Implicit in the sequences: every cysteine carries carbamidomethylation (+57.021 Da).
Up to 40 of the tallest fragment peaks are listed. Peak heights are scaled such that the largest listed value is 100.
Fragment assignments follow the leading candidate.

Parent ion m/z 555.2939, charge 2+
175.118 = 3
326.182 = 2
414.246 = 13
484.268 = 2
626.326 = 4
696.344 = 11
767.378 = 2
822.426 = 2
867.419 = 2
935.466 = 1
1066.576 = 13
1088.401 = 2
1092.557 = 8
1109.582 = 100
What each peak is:
- y1 +R, 175.118
- y4 +PAA, 414.246
- y6 +PD, 626.326
- b5, 484.268
- b7 +PD, 696.344
- b10 +PAA, 935.466
- p, 1109.582
Match: QAGARPDPAAR
Assignment confidence: 85%
Also possible: -
Modified residues: none | Molecular formula: C45H76N18O15 | Theoretical neutral mass: 1108.5738 Da | Precursor error: -0.5 ppm | Share of listed intensity explained: 81% | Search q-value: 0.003 | Protein match: Filaggrin-like (LOC113507537, A0A7E5X0H8) | Location: 1524-1534 | Residues whose order the peaks leave open: Q1-R5, P6-D7, P8-A10

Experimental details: The study covers Spodoptera frugiperda and Trichoplusia ni. Recorded for this sample: strain: High Five; material: cells; extract: tryptic peptides, high pH reversed-phase prefractionated; method: MaxQuant Andromeda peak list, HCD FTMS. The enzyme used for digestion was trypsin. The software merged each recognised isotope cluster into one peak at charge 1.